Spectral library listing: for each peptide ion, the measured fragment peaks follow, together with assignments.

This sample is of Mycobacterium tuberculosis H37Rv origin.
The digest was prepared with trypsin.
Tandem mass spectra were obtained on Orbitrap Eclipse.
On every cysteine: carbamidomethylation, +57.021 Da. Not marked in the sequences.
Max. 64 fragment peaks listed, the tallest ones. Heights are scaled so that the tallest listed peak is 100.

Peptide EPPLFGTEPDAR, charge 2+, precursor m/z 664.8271
[120.080, 16] (Imm-F)
[129.101, 14]
[136.076, 7]
[175.118, 12] (y(1)+)
[181.097, 11]
[181.659, 10]
[182.129, 6]
[183.113, 12]
[183.149, 44] (int PL-CO)
[199.107, 13] (a(2)+)
[200.139, 17]
[209.092, 17] (b(2)-H2O+)
[210.124, 6]
[211.144, 13] (int PL)
[212.102, 7]
[213.087, 21] (int PD)
[219.149, 12]
[227.102, 7] (b(2)+)
[228.134, 12]
[246.156, 37] (y(2)+)
[247.144, 18]
[306.145, 25] (b(3)-H2O+)
[312.155, 11]
[322.187, 22]
[324.193, 6]
[330.217, 7]
[391.233, 21]
[419.229, 16] (b(4)-H2O+)
[424.180, 8]
[435.210, 6]
[458.235, 23] (y(4)+)
[484.744, 8]
[541.287, 6]
[551.783, 11] (y(10)++)
[562.278, 6]
[566.298, 5] (b(5)-H2O+)
[587.281, 6] (y(5)+)
[600.308, 14] (y(11)++)
[607.855, 50]
[639.359, 11]
[655.360, 14]
[655.862, 16]
[661.347, 6]
[688.329, 10] (y(6)+)
[745.347, 100] (y(7)+)
[754.379, 10]
[760.415, 9]
[801.459, 13]
[831.455, 8]
[869.411, 17]
[871.432, 6] (b(8)+)
[892.416, 55] (y(8)+)
[916.481, 18]
[945.501, 9]
[968.481, 20] (b(9)+)
[987.520, 24]
[1005.506, 10] (y(9)+)
[1008.368, 5]
[1016.524, 6]
[1027.561, 11]
[1081.566, 14]
[1082.556, 13]
[1100.602, 25]
[1102.554, 51] (y(10)+)
Certainty: 0.99

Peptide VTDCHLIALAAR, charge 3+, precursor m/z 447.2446
[110.071, 11] (Imm-H)
[120.081, 10]
[128.107, 5]
[129.102, 5]
[135.080, 10]
[136.076, 21]
[147.113, 5]
[149.023, 9]
[149.045, 21]
[151.042, 7]
[167.055, 7]
[173.128, 7] (a(2)+)
[175.119, 19] (y(1)+)
[192.015, 5]
[199.180, 5]
[208.608, 7]
[210.025, 8]
[217.083, 6]
[223.063, 6]
[225.043, 6]
[227.040, 5]
[229.154, 9]
[232.111, 5]
[236.005, 15]
[246.155, 6] (y(2)+)
[246.182, 7]
[257.134, 20]
[291.663, 5]
[298.098, 5]
[307.690, 16]
[317.194, 5] (y(3)+)
[326.984, 8]
[328.115, 9]
[336.121, 5]
[341.018, 16]
[342.019, 18]
[343.016, 92]
[359.030, 16]
[360.029, 22]
[361.027, 100]
[386.109, 6]
[393.715, 8]
[401.289, 5]
[413.128, 5]
[416.208, 15]
[429.097, 15]
[431.089, 13]
[432.085, 6]
[438.755, 5]
[475.246, 23]
[498.280, 5]
[501.315, 19] (y(5)+)
[509.628, 4]
[513.264, 8]
[531.788, 17]
[614.396, 24] (y(6)+)
[620.826, 7] (y(11)++)
[668.374, 6]
[695.398, 7]
[723.399, 12]
[727.481, 20] (y(7)+)
[769.387, 5]
[796.425, 9]
[864.539, 5] (y(8)+)
Certainty: 0.99

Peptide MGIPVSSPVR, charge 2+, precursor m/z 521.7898
[110.071, 3]
[119.049, 2]
[120.081, 6]
[125.482, 1]
[125.890, 2]
[127.086, 7]
[129.066, 1]
[129.102, 5]
[130.086, 2]
[136.075, 5]
[147.113, 2]
[149.045, 3]
[157.133, 3]
[161.074, 1] (a(2)+)
[166.088, 1]
[169.134, 20] (int PV-CO)
[173.093, 2]
[175.119, 10] (y(1)+)
[181.655, 3]
[181.671, 2]
[183.113, 3]
[185.165, 2]
[187.108, 2] (int VS)
[187.144, 4]
[189.069, 14] (b(2)+)
[197.128, 10] (int PV)
[200.104, 2]
[213.087, 1]
[213.404, 1]
[226.119, 4]
[243.146, 10]
[253.654, 1]
[279.170, 6]
[281.051, 4]
[282.054, 5]
[283.049, 4]
[284.048, 3]
[299.062, 3]
[300.063, 5]
[301.060, 3]
[302.059, 4]
[302.154, 7] (b(3)+)
[347.976, 2]
[354.218, 3] (y(3)-NH3+)
[362.210, 4] (y(7)-H2O++)
[371.218, 51] (y(7)++)
[390.215, 3]
[416.040, 2]
[418.037, 5]
[427.759, 2] (y(8)++)
[432.258, 3]
[458.273, 6] (y(4)+)
[462.199, 1]
[493.291, 2]
[504.204, 2]
[512.299, 5]
[545.306, 45] (y(5)+)
[644.374, 12] (y(6)+)
[712.411, 2]
[724.411, 2]
[741.428, 100] (y(7)+)
[800.474, 3]
[911.531, 5] (y(9)+)
[1041.216, 2]
Certainty: 0.99